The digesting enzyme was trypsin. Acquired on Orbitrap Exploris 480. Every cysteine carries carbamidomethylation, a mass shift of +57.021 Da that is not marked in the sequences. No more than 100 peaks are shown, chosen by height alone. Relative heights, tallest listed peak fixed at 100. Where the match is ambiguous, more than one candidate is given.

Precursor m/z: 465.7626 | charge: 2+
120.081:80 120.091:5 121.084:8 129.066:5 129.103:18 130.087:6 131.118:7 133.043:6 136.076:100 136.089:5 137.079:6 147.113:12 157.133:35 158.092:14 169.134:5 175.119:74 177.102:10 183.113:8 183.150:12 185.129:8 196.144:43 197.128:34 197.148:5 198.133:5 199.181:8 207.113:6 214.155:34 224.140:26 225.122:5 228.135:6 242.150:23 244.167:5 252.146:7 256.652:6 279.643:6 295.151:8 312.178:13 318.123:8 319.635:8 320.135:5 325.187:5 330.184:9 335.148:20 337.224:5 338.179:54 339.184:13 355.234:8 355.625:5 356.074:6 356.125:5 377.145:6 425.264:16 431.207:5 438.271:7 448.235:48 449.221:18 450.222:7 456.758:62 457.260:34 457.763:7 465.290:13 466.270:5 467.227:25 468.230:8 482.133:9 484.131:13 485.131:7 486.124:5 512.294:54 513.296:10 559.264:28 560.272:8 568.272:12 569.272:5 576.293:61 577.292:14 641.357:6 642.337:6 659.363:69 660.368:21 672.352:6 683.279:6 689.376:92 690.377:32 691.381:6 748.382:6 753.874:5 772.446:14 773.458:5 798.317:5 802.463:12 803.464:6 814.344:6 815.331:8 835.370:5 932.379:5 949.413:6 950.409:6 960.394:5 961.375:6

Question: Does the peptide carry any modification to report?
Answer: The answer is no.

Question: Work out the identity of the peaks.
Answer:
| m/z | ion |
|---|---|
| 175.119 | y1 |
| 335.148 | y2 |
| 448.235 | y3 |
| 576.293 | y4 |
| 689.376 | y5 |
| 802.463 | y6 |
| 242.150 | b2 |
| 355.234 | b3 |
| 158.092 | y1-NH3 |
| 318.123 | y2-NH3 |
| 431.207 | y3-NH3 |
| 559.264 | y4-NH3 |
| 672.352 | y5-NH3 |
| 224.140 | b2-H2O |
| 225.122 | b2-NH3 |
| 337.224 | b3-H2O |
| 214.155 | a2 |
| 456.758 | prec-H2O²⁺ |
| 133.043 | immonium C(cam) |
| 457.260 | prec-H2O²⁺ iso1 |
| 457.763 | prec-H2O²⁺ iso2 |
| 560.272 | y4-NH3 iso1 |
| 577.292 | y4 iso1 |
| 690.377 | y5 iso1 |
| 691.381 | y5 iso2 |
| 803.464 | y6 iso1 |

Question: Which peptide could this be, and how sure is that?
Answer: QLLQLCR
Certainty: 0.99

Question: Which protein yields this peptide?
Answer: Complement C3 (LOC127354389, A0A8C4HN87), residues 1472 to 1478.

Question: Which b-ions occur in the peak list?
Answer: b2 and b3.